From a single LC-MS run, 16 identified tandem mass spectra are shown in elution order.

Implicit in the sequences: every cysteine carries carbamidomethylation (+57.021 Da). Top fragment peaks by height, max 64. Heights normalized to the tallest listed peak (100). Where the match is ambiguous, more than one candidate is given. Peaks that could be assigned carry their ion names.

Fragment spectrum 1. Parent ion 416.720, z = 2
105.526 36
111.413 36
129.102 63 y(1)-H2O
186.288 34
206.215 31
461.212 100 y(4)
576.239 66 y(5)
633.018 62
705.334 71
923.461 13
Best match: KKDPCGK (good)
Elemental formula: C34H61N11O11S
Share of listed intensity explained: 45%
Neutral mass: 831.425 Da

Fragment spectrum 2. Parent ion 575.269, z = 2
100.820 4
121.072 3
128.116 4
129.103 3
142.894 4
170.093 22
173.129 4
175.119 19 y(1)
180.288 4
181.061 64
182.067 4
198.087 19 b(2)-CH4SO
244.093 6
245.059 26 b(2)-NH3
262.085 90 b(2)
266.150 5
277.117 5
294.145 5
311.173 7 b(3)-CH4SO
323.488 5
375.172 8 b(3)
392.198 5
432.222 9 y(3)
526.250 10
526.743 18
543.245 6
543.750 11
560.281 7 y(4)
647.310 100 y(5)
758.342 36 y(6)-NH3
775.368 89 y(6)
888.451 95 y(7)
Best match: NM[Oxidation]LQSQQER (firm)
Elemental formula: C44H76N16O18S
Share of listed intensity explained: 72%
Neutral mass: 1148.523 Da

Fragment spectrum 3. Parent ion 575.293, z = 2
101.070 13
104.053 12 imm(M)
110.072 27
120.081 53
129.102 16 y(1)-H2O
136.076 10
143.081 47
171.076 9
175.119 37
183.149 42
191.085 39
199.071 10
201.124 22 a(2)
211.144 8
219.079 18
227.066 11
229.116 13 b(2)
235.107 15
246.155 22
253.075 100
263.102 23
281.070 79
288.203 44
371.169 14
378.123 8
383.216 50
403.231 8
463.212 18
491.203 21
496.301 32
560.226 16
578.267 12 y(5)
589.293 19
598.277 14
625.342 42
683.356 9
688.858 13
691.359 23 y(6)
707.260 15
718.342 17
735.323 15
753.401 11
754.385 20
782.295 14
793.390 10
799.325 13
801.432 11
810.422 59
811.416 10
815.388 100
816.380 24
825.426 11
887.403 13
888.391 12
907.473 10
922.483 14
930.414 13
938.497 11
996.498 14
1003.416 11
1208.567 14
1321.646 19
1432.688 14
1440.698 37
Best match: EVMVISENTK (good)
Elemental formula: C48H84N12O18S
Share of listed intensity explained: 7%
Neutral mass: 1148.571 Da
Probably mixed in: SMDPEADDLR (2+), giving y(1) at 175.119, b(2) at 219.079, y(2) at 288.203, y(3) at 403.231, y(5) at 589.293, y(6) at 718.342, y(7) at 815.388, y(8) at 930.414

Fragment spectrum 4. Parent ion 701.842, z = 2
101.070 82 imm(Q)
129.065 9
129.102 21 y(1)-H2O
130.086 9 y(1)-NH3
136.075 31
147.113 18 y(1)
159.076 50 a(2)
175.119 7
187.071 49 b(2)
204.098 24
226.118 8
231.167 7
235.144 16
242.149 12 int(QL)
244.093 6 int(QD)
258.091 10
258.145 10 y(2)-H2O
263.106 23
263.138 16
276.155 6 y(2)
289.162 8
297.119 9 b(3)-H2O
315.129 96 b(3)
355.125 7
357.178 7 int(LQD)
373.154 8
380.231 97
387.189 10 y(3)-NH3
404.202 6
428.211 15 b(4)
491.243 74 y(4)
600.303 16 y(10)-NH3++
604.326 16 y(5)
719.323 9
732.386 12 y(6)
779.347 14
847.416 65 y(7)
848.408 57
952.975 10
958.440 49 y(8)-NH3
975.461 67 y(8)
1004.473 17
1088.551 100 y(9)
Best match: DAQLQDQLSQEK (firm)
Elemental formula: C57H95N17O24
Share of listed intensity explained: 67%
Neutral mass: 1401.669 Da

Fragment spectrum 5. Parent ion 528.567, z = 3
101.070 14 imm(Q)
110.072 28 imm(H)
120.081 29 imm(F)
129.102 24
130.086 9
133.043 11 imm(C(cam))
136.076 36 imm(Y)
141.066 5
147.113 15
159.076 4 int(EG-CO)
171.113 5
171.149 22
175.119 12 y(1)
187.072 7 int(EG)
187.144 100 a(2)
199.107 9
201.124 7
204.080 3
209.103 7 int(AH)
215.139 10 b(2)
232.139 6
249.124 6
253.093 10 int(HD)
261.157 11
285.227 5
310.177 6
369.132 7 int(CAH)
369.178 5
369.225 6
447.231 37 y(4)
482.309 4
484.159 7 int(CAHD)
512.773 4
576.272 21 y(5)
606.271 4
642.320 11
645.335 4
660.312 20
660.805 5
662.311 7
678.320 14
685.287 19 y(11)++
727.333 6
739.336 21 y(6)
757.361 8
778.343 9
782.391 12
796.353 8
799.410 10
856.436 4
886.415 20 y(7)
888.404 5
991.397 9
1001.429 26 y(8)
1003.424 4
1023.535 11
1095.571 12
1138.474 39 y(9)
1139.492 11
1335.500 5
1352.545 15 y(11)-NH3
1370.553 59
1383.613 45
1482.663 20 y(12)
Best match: TLCAHDFYEGQSR (firm)
Elemental formula: C67H98N20O23S
Share of listed intensity explained: 54%
Neutral mass: 1582.679 Da

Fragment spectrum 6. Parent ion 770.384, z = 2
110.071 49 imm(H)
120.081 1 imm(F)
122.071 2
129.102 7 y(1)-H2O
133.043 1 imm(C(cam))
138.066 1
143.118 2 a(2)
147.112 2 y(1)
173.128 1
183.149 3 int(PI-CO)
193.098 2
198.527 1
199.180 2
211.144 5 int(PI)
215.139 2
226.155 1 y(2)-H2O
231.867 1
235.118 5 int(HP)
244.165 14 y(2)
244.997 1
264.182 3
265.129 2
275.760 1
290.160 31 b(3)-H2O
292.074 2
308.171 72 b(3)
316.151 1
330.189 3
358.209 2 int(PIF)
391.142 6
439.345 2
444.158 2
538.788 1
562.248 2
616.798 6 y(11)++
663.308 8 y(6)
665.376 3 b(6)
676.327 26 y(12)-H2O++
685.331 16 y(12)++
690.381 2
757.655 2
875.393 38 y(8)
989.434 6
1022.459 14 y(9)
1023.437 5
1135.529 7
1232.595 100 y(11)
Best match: AVHPIFPDACSTPK (firm)
Elemental formula: C69H106N18O20S
Share of listed intensity explained: 87%
Neutral mass: 1538.753 Da

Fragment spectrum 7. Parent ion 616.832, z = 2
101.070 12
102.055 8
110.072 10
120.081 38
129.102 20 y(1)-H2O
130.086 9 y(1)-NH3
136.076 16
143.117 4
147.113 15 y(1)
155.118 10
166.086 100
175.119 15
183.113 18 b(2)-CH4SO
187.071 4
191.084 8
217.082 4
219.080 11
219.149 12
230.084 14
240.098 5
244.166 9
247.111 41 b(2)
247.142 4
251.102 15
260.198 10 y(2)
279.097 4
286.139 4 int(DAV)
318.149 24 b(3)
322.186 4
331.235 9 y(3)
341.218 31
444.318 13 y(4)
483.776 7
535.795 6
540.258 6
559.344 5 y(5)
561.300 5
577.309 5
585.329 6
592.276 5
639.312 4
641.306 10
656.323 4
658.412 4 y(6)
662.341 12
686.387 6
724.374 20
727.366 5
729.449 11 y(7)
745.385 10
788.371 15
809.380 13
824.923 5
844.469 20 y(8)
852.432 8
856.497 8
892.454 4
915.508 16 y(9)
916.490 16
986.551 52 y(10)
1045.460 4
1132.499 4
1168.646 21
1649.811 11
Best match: VM[Oxidation]AADAVDLAIK (firm)
Elemental formula: C53H93N13O18S
Share of listed intensity explained: 33%
Neutral mass: 1231.649 Da

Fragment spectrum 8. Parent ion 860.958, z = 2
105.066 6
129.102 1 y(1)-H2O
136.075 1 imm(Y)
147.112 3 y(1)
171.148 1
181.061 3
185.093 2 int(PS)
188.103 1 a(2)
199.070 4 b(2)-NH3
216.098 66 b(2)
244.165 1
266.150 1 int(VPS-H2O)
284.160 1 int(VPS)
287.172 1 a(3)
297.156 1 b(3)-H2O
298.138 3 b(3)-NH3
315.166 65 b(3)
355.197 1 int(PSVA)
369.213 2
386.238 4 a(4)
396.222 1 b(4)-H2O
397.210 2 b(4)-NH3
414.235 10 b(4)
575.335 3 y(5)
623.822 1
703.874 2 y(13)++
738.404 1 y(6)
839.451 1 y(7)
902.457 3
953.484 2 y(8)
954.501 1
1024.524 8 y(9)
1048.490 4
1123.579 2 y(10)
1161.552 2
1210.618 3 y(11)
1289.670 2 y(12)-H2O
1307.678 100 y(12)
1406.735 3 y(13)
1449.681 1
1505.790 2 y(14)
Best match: SQVVPSVANTYSVEIK (firm)
Elemental formula: C76H125N19O26
Share of listed intensity explained: 92%
Neutral mass: 1719.901 Da

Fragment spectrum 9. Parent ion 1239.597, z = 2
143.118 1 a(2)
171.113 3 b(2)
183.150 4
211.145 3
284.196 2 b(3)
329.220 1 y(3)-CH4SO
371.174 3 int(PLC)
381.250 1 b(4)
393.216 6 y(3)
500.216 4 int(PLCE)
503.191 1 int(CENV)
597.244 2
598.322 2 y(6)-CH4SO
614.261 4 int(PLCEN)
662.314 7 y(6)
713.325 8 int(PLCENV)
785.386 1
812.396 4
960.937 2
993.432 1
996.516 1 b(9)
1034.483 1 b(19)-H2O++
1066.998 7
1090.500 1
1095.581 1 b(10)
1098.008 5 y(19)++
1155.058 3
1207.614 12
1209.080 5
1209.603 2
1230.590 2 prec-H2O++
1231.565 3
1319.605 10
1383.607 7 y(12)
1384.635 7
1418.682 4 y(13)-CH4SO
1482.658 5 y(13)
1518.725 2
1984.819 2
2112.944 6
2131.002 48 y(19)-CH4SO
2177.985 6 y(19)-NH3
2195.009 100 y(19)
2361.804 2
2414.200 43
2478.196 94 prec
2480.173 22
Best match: GLIPLCENVVGCNSFRPGDM[Oxidation]VK (good)
Elemental formula: C105H172N30O33S3
Share of listed intensity explained: 69%
Neutral mass: 2477.179 Da

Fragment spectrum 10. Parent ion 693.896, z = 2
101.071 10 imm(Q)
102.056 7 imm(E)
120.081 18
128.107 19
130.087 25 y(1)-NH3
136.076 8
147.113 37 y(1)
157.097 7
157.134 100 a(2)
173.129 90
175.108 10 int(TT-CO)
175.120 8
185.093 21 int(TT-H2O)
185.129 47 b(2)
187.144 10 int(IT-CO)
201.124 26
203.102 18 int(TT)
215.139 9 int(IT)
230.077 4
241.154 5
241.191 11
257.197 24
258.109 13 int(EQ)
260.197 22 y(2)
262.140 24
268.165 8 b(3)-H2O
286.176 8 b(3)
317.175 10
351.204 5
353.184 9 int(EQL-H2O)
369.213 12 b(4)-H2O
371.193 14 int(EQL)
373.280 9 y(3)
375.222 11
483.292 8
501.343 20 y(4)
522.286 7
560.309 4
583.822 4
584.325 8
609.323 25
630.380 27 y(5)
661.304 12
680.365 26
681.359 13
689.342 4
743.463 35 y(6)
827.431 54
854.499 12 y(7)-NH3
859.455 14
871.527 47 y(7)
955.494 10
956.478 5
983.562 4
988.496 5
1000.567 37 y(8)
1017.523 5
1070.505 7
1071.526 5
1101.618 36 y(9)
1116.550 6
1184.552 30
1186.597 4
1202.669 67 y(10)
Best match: AITTEQLEQILK (firm)
Elemental formula: C61H107N15O21
Share of listed intensity explained: 56%
Neutral mass: 1385.777 Da

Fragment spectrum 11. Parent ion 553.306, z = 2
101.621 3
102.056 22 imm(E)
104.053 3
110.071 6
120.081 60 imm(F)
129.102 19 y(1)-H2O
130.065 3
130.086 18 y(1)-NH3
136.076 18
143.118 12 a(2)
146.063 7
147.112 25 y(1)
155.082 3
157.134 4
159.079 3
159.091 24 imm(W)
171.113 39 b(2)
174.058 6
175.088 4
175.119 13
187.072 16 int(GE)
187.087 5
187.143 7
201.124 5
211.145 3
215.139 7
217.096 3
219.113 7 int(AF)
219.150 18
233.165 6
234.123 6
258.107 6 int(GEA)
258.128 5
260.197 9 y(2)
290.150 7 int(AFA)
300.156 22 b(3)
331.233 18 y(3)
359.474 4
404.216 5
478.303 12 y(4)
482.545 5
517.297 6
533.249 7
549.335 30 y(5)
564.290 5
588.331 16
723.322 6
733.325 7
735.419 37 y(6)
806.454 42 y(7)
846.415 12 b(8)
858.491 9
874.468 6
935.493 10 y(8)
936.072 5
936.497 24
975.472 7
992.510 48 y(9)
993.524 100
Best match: IGEAWAFAIK (firm)
Elemental formula: C54H80N12O13
Share of listed intensity explained: 59%
Neutral mass: 1104.597 Da

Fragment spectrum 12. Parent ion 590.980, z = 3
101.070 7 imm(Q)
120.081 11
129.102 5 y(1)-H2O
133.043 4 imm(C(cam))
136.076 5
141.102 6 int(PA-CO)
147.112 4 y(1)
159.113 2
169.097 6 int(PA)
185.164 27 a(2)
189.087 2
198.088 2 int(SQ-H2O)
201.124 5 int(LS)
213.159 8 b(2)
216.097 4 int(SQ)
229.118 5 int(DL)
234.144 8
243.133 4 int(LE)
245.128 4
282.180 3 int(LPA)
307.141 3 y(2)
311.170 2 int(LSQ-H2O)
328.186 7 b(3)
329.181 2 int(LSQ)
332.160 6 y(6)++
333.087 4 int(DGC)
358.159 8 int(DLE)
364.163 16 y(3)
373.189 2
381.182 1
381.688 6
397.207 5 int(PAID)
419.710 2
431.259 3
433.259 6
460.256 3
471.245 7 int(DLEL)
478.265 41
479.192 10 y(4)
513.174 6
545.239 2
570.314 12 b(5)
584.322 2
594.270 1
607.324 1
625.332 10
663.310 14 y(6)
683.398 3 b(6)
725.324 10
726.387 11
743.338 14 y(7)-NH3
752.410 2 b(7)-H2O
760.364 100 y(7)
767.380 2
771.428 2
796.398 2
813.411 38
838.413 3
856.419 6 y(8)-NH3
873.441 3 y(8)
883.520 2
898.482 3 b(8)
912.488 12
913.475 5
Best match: LVDLELSQLPAIDGCK (firm)
Elemental formula: C77H131N19O26S
Share of listed intensity explained: 61%
Neutral mass: 1769.918 Da

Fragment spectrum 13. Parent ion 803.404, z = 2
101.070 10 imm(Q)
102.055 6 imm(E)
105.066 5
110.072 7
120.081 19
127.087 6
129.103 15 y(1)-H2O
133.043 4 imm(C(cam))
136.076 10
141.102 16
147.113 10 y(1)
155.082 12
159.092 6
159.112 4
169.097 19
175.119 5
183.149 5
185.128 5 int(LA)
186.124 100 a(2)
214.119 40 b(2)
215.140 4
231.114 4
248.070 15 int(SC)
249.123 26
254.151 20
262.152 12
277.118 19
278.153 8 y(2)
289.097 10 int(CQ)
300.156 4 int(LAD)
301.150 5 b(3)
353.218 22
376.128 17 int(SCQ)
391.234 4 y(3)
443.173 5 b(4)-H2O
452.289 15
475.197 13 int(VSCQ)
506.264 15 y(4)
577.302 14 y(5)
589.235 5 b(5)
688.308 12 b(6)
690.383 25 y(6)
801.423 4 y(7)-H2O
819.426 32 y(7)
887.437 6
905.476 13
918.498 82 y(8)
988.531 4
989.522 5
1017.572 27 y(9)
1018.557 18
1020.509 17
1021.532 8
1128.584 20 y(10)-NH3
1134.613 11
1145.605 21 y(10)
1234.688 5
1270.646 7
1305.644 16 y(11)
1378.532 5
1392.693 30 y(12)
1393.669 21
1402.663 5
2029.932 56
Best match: NVSCQVVELADLMK (firm)
Elemental formula: C67H116N18O23S2
Share of listed intensity explained: 58%
Neutral mass: 1604.793 Da

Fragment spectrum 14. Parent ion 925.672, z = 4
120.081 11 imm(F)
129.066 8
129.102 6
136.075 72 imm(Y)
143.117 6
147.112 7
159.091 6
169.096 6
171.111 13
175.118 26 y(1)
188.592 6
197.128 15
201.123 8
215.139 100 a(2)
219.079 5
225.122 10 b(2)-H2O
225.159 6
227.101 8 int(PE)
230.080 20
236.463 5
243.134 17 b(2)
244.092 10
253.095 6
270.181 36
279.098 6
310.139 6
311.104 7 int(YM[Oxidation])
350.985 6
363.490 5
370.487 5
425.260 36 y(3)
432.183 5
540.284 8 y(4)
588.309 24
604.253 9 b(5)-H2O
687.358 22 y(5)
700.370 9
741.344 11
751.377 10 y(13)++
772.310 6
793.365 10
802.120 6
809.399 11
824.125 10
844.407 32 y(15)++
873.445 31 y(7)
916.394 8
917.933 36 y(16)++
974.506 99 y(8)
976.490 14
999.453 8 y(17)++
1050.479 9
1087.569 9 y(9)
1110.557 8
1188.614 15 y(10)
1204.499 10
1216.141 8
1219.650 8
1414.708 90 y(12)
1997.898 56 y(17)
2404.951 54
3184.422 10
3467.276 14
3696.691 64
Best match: EIYDTYGYHSSISSVYM[Oxidation]ADSPETITSVFDHLR (good)
Elemental formula: C164H239N39O57S
Share of listed intensity explained: 59%
Neutral mass: 3698.659 Da

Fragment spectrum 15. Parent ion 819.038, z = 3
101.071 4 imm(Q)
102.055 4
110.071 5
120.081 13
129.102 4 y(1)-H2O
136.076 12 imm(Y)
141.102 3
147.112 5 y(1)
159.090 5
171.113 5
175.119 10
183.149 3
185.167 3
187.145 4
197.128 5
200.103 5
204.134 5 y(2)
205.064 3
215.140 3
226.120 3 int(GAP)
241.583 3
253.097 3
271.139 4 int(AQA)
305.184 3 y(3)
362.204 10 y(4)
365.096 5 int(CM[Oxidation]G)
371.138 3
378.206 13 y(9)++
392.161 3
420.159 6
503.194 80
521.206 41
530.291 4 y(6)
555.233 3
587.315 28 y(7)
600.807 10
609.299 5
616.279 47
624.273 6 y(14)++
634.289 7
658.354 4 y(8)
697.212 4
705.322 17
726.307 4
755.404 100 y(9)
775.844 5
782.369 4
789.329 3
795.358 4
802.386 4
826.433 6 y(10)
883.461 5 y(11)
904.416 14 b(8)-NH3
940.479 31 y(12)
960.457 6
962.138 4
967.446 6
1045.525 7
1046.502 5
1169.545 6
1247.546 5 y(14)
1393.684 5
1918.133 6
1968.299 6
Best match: CYITLAQAVGMCM[Oxidation]GGAPAGPAGTGK (good)
Elemental formula: C102H167N29O33S4
Share of listed intensity explained: 42%
Neutral mass: 2454.092 Da

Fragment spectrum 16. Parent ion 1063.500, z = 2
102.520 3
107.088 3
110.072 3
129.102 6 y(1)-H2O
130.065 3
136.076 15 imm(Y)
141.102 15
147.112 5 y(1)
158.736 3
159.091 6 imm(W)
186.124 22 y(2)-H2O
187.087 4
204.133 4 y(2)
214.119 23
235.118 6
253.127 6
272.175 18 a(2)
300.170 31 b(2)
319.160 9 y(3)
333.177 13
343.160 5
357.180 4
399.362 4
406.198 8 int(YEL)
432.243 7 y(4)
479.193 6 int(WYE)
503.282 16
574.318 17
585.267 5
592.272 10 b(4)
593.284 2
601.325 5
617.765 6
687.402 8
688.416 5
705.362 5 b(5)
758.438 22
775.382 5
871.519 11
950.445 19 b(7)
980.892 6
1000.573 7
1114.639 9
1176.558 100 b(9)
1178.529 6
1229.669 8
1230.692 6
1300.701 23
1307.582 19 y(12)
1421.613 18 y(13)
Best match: LWYELNMPECASSLLDGK (firm)
Elemental formula: C94H144N22O30S2
Share of listed intensity explained: 54%
Neutral mass: 2124.985 Da
Probably mixed in: NVEGM[Oxidation]NYADIEIALAGLADK (2+), giving b(2) at 214.119, y(3) at 333.177, b(3) at 343.160, y(5) at 503.282, y(6) at 574.318, y(7) at 687.402, y(8) at 758.438, y(9) at 871.519

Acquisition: The sample originates from Drosophila melanogaster. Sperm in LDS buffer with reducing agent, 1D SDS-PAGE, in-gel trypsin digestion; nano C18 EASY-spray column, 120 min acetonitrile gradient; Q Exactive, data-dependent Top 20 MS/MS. Sample conditions: strain: w1118; material: sperm from seminal vesicles; time: 7 days old; medium: cornmeal medium. Proteolytic enzyme: trypsin. Source instrument: Q Exactive.